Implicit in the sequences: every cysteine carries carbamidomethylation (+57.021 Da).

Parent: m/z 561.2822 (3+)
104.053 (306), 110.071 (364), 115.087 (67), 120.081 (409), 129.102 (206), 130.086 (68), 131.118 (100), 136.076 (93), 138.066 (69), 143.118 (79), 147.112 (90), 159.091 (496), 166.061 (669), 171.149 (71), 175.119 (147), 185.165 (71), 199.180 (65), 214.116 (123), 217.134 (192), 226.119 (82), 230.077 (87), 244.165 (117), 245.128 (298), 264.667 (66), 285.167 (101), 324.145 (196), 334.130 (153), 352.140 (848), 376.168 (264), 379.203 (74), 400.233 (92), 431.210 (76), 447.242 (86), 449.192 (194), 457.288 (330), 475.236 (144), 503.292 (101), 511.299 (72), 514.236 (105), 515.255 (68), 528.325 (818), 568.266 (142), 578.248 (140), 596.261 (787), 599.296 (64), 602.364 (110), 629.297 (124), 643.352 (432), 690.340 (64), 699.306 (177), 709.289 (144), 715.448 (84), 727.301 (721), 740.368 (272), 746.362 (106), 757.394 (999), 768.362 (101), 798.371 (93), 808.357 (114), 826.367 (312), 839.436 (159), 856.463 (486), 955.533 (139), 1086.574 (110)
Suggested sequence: [Formyl]-HWPFMVVNDAGRPK
Confidence: very likely
PTMs: formylation on the N-terminus
Chemical formula: C77H112N22O19S
Explained intensity: 87%
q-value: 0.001
Order not fixed by the main ion series: G11-R12
Fragment assignments:
104.053 306 imm. M
110.071 364 imm. H
115.087 67 unknown
120.081 409 imm. F
129.102 206 y1-18
130.086 68 y1-17
131.118 100 unknown
136.076 93 unknown
138.066 69 a1
143.118 79 unknown
147.112 90 y1
159.091 496 imm. W
166.061 669 b1
171.149 71 unknown
175.119 147 unknown
185.165 71 unknown
199.180 65 unknown
214.116 123 internal VN
217.134 192 internal PF-28
226.119 82 unknown
230.077 87 internal ND
244.165 117 y2
245.128 298 internal PF
264.667 66 y5^2
285.167 101 internal AGR
324.145 196 a2
334.130 153 b2-18
352.140 848 b2
376.168 264 internal PFM
379.203 74 y7^2
400.233 92 unknown
431.210 76 internal WPF
447.242 86 unknown
449.192 194 b3
457.288 330 y4
475.236 144 internal PFMV
503.292 101 unknown
511.299 72 y5-17
514.236 105 unknown
515.255 68 unknown
528.325 818 y5
568.266 142 a4
578.248 140 b4-18
596.261 787 b4
599.296 64 unknown
602.364 110 unknown
629.297 124 unknown
643.352 432 y6
690.340 64 unknown
699.306 177 a5
709.289 144 b5-18
715.448 84 unknown
727.301 721 b5
740.368 272 y7-17
746.362 106 unknown
757.394 999 y7
768.362 101 b13^2
798.371 93 a6
808.357 114 b6-18
826.367 312 b6
839.436 159 y8-17
856.463 486 y8
955.533 139 y9
1086.574 110 y10

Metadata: This one is from Homo sapiens. Recorded for this sample: strain: VCaP; material: prostate cancer cell line. Digestion enzyme: trypsin. Setup: Q Exactive Plus, HCD.